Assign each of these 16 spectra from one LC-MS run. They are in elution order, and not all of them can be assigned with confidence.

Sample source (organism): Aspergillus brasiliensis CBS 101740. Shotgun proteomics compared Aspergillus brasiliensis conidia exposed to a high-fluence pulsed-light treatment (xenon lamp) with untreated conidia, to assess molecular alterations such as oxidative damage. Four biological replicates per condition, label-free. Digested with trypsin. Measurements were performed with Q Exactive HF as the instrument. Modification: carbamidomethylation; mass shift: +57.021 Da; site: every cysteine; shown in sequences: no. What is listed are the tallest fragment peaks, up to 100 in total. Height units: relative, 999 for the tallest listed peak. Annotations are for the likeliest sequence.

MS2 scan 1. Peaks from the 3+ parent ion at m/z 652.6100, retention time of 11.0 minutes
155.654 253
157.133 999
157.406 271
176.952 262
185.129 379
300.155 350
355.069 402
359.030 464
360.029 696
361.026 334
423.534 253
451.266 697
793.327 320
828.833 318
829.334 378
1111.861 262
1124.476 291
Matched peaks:
a2	157.133
b2	185.129
b3	300.155
y14++	793.327
y15++	828.833
y15++ iso1	829.334
y10	1124.476
Potential peptides: {"ALDACTEASEHDDGTHAR": 0.60}

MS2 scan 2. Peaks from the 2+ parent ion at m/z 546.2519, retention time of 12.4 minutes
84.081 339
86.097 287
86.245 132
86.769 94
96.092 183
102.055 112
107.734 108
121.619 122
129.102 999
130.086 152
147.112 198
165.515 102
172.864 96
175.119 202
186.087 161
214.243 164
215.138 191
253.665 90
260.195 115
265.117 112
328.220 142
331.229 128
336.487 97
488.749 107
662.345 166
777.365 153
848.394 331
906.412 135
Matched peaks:
imm L/I	86.097
imm E	102.055
y1	175.119
b2	186.087
y6	662.345
y7	777.365
y8	906.412
Potential peptides: {"ANEDTSDALR": 0.90}
Precursor mass error: +0.2 ppm; Share of listed intensity explained: 23%; Protein: Dolichyl-diphosphooligosaccharide--protein glycosyltransferase subunit STT3 (ASPBRDRAFT_54884, A0A1L9UIP7)

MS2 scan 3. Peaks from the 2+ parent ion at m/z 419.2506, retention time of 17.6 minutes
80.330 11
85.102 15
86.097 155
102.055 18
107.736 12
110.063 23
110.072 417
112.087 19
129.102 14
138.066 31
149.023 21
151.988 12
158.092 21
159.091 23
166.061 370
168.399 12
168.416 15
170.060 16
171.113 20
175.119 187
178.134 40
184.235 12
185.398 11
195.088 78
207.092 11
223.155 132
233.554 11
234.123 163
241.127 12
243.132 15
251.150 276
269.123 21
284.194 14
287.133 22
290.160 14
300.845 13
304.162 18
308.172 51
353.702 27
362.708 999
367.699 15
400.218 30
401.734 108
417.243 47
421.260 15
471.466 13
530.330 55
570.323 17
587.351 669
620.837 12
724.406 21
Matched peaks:
imm L/I	86.097
imm E	102.055
imm H	110.072
imm R-NH3	112.087
y1-NH3	158.092
internal GI	171.113
y1	175.119
internal HG	195.088
a2	223.155
internal LE	243.132
b2	251.150
internal GIL	284.194
y2-NH3	287.133
b3-H2O	290.160
y2	304.162
b3	308.172
y6-H2O++	353.702
y6++	362.708
y3-NH3	400.218
y3	417.243
b4	421.260
y4	530.330
y5-NH3	570.323
y5	587.351
y6	724.406
Potential peptides: {"IHGILER": 0.99}
Precursor mass error: -0.2 ppm; Share of listed intensity explained: 77%; Protein: Cholesterol oxidase (ASPBRDRAFT_204420, A0A1L9URA2)

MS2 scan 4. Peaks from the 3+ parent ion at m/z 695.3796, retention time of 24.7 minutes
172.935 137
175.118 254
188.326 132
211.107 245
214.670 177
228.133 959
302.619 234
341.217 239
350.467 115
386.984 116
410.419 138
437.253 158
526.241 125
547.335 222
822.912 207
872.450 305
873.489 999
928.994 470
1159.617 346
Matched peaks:
y1	175.118
b2-NH3	211.107
b2	228.133
b3	341.217
y8++	437.253
y4	547.335
y15++	822.912
y16++	872.450
y8	873.489
y17++	928.994
y11	1159.617
Potential peptides: {"VQLVDQNKGTQPTGAPFKR": 0.90}
Precursor mass error: -0.2 ppm; Share of listed intensity explained: 79%; Protein: NADH-ubiquinone oxidoreductase 78 kDa subunit, mitochondrial (ASPBRDRAFT_131030, A0A1L9UC52)

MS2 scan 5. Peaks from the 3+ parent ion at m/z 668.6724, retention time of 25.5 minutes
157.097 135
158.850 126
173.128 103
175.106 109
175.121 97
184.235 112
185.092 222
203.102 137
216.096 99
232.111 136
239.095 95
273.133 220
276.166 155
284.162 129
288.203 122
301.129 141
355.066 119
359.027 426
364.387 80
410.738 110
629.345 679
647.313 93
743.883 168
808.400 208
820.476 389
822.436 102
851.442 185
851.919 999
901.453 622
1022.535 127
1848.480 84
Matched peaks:
a2	175.106
y1	175.121
b2-H2O	185.092
b2	203.102
y2	276.166
b3-H2O	284.162
y11++	629.345
y13++	743.883
y14++	808.400
y15++	851.919
y16++	901.453
Potential peptides: {"TTVSENDPNRVSVVTETR": 0.90}
Precursor mass error: +1.7 ppm; Share of listed intensity explained: 54%; Protein: Alpha-mannosidase (ASPBRDRAFT_115517, A0A1L9UVH3)

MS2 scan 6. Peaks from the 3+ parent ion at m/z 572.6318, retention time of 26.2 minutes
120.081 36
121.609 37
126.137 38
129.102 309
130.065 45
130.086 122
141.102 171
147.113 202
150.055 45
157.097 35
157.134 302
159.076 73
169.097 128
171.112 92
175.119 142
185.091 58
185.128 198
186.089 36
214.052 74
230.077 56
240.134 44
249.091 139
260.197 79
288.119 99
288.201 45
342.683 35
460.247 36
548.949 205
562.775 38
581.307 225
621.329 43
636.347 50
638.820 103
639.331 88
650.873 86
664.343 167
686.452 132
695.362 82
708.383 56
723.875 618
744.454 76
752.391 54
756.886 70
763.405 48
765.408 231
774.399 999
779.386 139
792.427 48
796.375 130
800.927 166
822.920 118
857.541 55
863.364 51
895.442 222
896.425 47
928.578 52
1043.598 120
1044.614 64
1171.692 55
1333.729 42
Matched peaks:
a2	141.102
internal TG	159.076
b2	169.097
internal GL	171.112
y1	175.119
y14+++	548.949
y9++	581.307
y10++	638.820
y5	664.343
y11++	695.362
y12++	723.875
y6	763.405
y13++	774.399
y14++	822.920
Potential peptides: {"APTGLDQNRVPYTQR": 0.99}
Precursor mass error: -0.9 ppm; Share of listed intensity explained: 43%; Protein: Fatty acid synthase subunit beta (ASPBRDRAFT_194025, A0A1L9UV02)

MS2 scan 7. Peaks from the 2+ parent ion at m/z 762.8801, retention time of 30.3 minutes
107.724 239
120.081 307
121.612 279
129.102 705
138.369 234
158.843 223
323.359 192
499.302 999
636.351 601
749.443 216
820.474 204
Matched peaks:
imm F	120.081
y4	499.302
y5	636.351
y6	749.443
y7	820.474
Potential peptides: {"FAAGDENAIHPNIR": 0.90}
Precursor mass error: -1.6 ppm; Share of listed intensity explained: 55%; Protein: Aminopeptidase (ASPBRDRAFT_55767, A0A1L9UHS6)

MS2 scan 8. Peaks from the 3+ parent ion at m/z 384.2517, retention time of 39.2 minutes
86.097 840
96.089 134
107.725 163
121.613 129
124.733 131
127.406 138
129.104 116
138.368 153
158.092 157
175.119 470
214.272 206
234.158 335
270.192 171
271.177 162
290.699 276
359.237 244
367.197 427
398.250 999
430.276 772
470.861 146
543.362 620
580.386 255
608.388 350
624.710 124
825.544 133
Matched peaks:
imm L/I	86.097
y1-NH3	158.092
y1	175.119
b2	270.192
y2-NH3	271.177
y3	359.237
b3	398.250
y4	430.276
y5	543.362
b5	608.388
Potential peptides: {"IRQPLLAALR": 0.99}
Precursor mass error: -1.2 ppm; Share of listed intensity explained: 63%; Protein: PCI domain-containing protein (ASPBRDRAFT_112510, A0A1L9V346)

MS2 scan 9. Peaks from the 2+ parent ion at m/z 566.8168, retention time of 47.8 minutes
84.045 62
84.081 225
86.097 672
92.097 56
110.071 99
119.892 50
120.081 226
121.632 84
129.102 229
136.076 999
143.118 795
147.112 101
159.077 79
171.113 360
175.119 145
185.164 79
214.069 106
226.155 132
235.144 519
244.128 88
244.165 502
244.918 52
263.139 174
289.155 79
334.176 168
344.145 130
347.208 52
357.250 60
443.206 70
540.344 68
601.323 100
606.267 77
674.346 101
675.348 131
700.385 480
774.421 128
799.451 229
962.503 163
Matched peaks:
imm E-H2O	84.045
imm K-NH3	84.081
imm L/I	86.097
y1-H2O	129.102
imm Y	136.076
a2	143.118
y1	147.112
b2	171.113
y2-H2O	226.155
internal VY-CO	235.144
y2	244.165
internal VY	263.139
b3	334.176
internal VED	344.145
y3	357.250
y5	601.323
y6	700.385
y7	799.451
Potential peptides: {"AVYVVEDLPK": 0.99}
Precursor mass error: +1.3 ppm; Share of listed intensity explained: 75%; Protein: Acetyl-coenzyme A synthetase (ASPBRDRAFT_43884, A0A1L9UH34)

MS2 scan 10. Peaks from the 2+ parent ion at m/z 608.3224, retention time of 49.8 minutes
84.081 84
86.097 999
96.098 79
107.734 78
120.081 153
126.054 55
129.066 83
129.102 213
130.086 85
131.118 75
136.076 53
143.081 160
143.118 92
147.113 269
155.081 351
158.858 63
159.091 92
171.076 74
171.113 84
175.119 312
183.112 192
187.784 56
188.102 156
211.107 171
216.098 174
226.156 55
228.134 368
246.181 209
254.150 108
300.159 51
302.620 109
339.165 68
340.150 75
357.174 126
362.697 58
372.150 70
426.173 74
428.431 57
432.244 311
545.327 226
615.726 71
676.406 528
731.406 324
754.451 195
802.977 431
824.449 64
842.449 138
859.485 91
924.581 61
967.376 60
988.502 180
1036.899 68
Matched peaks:
imm K-NH3	84.081
imm L/I	86.097
y1-H2O	129.102
y1-NH3	130.086
internal LG-CO	143.118
y1	147.113
imm W	159.091
internal LG	171.113
b2-NH3	211.107
b2	228.134
y2	246.181
b3-H2O	339.165
b3-NH3	340.150
b3	357.174
internal NEQ	372.150
y4	432.244
y5	545.327
y6	731.406
y8	988.502
Potential peptides: {"LNEQWLGEVK": 0.99}
Precursor mass error: +0.6 ppm; Share of listed intensity explained: 48%; Protein: Aspartate aminotransferase (ASPBRDRAFT_75586, A0A1L9UGV4)

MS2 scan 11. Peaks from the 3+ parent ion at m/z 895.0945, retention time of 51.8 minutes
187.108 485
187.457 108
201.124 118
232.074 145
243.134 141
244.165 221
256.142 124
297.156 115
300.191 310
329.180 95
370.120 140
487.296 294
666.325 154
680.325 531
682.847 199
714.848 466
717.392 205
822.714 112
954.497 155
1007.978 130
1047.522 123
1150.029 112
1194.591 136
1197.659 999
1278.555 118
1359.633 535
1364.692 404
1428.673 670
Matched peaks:
b2	201.124
b3	329.180
y4	487.296
y12++	666.325
y13-CH4SO++	682.847
y13++	714.848
y20++	1007.978
y10	1047.522
y11	1194.591
y13-CH4SO	1364.692
y13	1428.673
Potential peptides: {"TVQGPWGGGNAMVPHM(+15.99)SGTSIDAQIR": 0.90}
Precursor mass error: -1.0 ppm; Share of listed intensity explained: 38%; Protein: Formate dehydrogenase (ASPBRDRAFT_132104, A0A1L9UBY3)

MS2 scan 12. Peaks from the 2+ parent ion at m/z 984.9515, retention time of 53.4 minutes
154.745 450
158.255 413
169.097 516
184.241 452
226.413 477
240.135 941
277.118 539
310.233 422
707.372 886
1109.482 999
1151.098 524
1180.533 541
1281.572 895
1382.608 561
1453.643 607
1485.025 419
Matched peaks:
internal AP	169.097
internal APA	240.135
b2	277.118
y7	707.372
y11	1109.482
y12	1180.533
y13	1281.572
y14	1382.608
y15	1453.643
Potential peptides: {"FEAPAATTAGDDDGFATVGR": 0.90}
Precursor mass error: +1.2 ppm; Share of listed intensity explained: 67%; Protein: Eukaryotic translation initiation factor 3 subunit C (NIP1, A0A1L9UYV2)

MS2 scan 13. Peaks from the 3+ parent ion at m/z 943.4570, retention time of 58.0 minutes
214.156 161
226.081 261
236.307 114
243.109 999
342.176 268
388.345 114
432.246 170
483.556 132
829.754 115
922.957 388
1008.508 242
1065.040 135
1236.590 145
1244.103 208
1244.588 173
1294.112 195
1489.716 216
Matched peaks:
b2-NH3	226.081
b2	243.109
b3	342.176
y4	432.246
y17++	922.957
y20++	1065.040
y23++	1244.103
y13	1489.716
Potential peptides: {"NQVNDENGLGGQIDEDDKQTILDAVK": 0.60}

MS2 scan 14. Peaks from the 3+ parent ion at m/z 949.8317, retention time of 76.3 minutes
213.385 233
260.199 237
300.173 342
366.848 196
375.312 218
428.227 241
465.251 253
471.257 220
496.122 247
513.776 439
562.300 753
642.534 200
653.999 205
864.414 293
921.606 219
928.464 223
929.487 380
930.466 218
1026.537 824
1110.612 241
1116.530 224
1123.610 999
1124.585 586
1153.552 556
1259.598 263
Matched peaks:
y2	260.199
b2	300.173
b3	428.227
y8++	465.251
y9++	513.776
y10++	562.300
y8	929.487
y9	1026.537
b10	1110.612
y10	1123.610
Potential peptides: {"LWQALGVDKVEGLADEPPPLTNEDIK": 0.90}
Precursor mass error: +1.1 ppm; Share of listed intensity explained: 53%; Protein: Sulfite reductase [NADPH] subunit beta (ASPBRDRAFT_78793, A0A1L9U588)

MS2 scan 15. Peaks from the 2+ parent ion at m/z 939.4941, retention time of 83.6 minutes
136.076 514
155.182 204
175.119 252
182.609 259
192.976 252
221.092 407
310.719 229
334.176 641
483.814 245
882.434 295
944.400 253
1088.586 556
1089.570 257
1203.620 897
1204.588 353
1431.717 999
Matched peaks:
imm Y	136.076
y1	175.119
b2	221.092
b3	334.176
y9	1088.586
y10	1203.620
y12	1431.717
Potential peptides: {"YGLIDIDIQDELITTR": 0.90}
Precursor mass error: -2.4 ppm; Share of listed intensity explained: 65%; Protein: GH18 domain-containing protein (ASPBRDRAFT_57015, A0A1L9UCC0)

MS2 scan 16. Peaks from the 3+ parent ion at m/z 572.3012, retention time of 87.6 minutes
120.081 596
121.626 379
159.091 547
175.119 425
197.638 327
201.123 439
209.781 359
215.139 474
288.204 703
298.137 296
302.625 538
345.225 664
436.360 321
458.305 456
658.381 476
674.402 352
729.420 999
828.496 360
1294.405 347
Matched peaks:
y1	175.119
a2	201.123
y2	288.204
y3	345.225
y4	458.305
y6	658.381
y7	729.420
y8	828.496
Potential peptides: {"IDVDDLSEVAAELGIR": 0.90}
Precursor mass error: +1.9 ppm; Share of listed intensity explained: 50%; Protein: Thioredoxin (ASPBRDRAFT_193834, A0A1L9UTU1)